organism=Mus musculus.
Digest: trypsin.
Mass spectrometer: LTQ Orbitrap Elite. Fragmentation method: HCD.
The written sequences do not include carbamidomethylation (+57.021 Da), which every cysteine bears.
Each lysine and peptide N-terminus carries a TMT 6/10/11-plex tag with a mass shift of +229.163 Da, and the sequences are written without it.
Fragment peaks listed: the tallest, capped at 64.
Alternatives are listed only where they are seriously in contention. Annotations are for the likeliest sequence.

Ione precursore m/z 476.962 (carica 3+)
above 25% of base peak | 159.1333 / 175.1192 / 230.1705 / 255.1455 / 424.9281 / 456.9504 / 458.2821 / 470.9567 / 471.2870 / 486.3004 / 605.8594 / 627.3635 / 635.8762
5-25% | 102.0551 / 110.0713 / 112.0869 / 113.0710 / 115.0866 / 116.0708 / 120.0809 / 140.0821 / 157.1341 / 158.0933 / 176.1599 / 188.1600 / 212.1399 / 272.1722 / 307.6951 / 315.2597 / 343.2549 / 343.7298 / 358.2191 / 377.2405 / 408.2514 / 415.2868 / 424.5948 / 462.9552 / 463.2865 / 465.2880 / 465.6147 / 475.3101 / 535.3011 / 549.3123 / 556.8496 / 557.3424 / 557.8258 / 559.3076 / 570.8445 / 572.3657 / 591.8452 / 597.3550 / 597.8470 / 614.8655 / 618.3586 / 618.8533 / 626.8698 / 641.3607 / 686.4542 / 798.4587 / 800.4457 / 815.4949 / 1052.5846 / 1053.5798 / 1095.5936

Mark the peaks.
175.1192 → y1 +R
272.1722 → y2 +P
686.4542 → y4 +GK
343.7298 → y4(2+)
815.4949 → y5 +E
408.2514 → y5(2+)
486.3004 → y6(2+) +R
343.2549 → b1 +I
458.2821 → b2 +D
307.6951 → b3(2+) +R
800.4457 → b5 +EG
158.0933 → y1-NH3
255.1455 → y2-NH3
535.3011 → y7-NH3(2+)
597.3550 → b3-NH3
570.8445 → b6-NH3(2+)
315.2597 → a1
470.9567 → parent-H2O(3+)
471.2870 → parent-NH3(3+)
102.0551 → immonium E
112.0869 → immonium R-NH3
230.1705 → tag ion

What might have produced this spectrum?
IDREGKPR - very strong

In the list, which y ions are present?
y1, y2, y4, y5 and y6.

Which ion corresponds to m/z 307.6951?
The peak at m/z 307.6951 comes from b3(2+), that is, the first 3 residues (IDR), charge 2+.

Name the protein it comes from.
Small ribosomal subunit protein eS12 (Rps12, P63323), residues 94 to 101.

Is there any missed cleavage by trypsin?
1, located after R3.